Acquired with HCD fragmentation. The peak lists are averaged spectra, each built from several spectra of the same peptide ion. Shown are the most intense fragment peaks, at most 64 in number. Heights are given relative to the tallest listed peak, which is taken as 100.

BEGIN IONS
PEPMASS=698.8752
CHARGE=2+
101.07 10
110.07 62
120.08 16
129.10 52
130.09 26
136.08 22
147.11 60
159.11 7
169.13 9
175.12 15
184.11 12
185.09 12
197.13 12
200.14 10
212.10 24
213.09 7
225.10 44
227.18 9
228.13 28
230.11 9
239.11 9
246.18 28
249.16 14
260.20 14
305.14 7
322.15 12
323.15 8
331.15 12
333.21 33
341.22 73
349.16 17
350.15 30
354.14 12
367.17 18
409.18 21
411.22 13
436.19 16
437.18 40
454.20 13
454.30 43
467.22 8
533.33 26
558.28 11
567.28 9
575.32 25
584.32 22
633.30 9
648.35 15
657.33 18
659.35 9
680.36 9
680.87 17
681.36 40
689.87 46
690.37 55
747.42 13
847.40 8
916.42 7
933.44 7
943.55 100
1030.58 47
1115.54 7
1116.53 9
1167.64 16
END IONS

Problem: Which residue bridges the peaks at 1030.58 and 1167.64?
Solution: The residue matching the gap of 137.06 is histidine (H), residue mass 137.06.

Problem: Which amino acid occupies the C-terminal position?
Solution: Lysine, symbol K.

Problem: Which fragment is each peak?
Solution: 101.07 (a1+) | 110.07 (imm(H)) | 129.10 (y1-H2O+) | 130.09 (y1-NH3+) | 147.11 (y1+) | 169.13 (int PV-CO) | 185.09 (int SP) | 197.13 (int PV) | 212.10 (b2-H2O+) | 213.09 (b2-NH3+) | 225.10 (int HS) | 230.11 (b2+) | 239.11 (int TH) | 246.18 (y2+) | 322.15 (int HSP) | 333.21 (y3+) | 349.16 (b3-H2O+) | 350.15 (b3-NH3+) | 367.17 (b3+) | 411.22 (int PVVD) | 436.19 (b4-H2O+) | 437.18 (b4-NH3+) | 454.20 (b4+) | 467.22 (b9-H2O++) | 533.33 (y5+) | 567.28 (b11-H2O++) | 575.32 (y11-H2O++) | 584.32 (y11++) | 633.30 (b6-NH3+) | 648.35 (y6+) | 689.87 (p-H2O++) | 690.37 (p-NH3++) | 747.42 (y7+) | 847.40 (b8-NH3+) | 933.44 (b9-H2O+) | 943.55 (y9+) | 1030.58 (y10+) | 1167.64 (y11+)

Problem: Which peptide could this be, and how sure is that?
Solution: QTHSPVVDSISVK [firm, 99%]

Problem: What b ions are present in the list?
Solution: b2, b3 and b4.

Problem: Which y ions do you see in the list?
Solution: y1, y2, y3, y5, y6, y7, y9, y10 and y11.